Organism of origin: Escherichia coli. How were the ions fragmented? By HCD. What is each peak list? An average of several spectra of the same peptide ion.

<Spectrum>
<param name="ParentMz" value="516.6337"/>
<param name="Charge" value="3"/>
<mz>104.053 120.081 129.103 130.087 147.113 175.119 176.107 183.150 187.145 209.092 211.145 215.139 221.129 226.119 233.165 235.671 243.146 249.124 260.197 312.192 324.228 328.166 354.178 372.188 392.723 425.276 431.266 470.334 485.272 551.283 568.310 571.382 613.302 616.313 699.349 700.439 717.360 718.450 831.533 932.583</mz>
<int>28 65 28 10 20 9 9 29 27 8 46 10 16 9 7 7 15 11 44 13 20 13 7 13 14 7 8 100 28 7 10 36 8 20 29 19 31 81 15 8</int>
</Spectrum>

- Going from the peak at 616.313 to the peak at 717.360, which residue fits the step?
  The peaks are 101.047 apart, matching threonine (T) with residue mass 101.048.

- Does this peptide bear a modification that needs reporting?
  No.

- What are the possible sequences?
  NKELMTIFTPIIK, almost certain, 99%

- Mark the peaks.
    104.053 immonium M
  120.081 immonium F
  129.103 y1-H2O
  130.087 y1-NH3
  147.113 y1
  183.150 int. PI-CO
  187.145 y3^2+
  211.145 int. PI
  215.139 int. TI
  221.129 int. FT-CO
  226.119 b2-NH3
  235.671 y4^2+
  243.146 b2
  249.124 int. FT
  260.197 y2
  312.192 int. TPI
  324.228 int. PII
  354.178 b3-H2O
  372.188 b3
  425.276 int. TPII
  470.334 y4
  485.272 b4
  571.382 y5
  616.313 b5
  699.349 b6-H2O
  700.439 y6-H2O
  717.360 b6
  718.450 y6
  831.533 y7
  932.583 y8

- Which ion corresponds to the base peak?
  m/z 470.334 is due to y4, that is, the last 4 residues (PIIK), charge 1+.